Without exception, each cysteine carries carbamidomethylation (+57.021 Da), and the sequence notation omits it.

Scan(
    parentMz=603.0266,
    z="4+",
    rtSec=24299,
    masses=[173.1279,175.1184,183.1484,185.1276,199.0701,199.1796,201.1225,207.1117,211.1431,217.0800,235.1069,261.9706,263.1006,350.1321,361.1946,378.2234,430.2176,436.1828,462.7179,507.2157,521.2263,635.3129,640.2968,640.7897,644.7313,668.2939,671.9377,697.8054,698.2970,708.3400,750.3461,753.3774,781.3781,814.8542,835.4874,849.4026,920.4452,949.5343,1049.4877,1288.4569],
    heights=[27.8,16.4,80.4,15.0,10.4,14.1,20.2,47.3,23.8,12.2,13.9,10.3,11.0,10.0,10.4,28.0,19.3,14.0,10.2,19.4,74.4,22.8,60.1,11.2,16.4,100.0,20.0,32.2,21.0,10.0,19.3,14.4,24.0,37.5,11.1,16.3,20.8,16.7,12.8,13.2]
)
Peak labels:
173.13 → int LS-CO
199.07 → int DT-H2O
201.12 → int LS
207.11 → int SF-CO
217.08 → int DT
235.11 → int SF
263.10 → int FD
350.13 → int SFD
361.19 → b3
436.18 → y3
507.22 → y4
521.23 → b4
635.31 → y5
640.30 → y11^2+
668.29 → b5
697.81 → y12^2+
750.35 → y6
753.38 → a6
781.38 → b6
814.85 → y14^2+
849.40 → y7
920.45 → y8
1049.49 → y9
First choice: RGFCFLSFDTEEAVDKACEK
P(correct): 99%
Precursor error: -0.2 ppm
Share of listed intensity explained: 65%
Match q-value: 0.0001
From protein: RRM domain-containing protein (TRIADDRAFT_63876, B3RVS7)
Protein positions: 205-224
Order taken from the database: R1-F3, S7-F8, T10-E11, C18-K20

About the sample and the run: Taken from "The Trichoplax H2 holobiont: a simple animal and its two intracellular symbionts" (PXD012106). The sample was prepared from Trichoplax sp. H2. Proteins were subjected to digestion with trypsin. Precursors were fragmented using HCD; instrument: Q Exactive.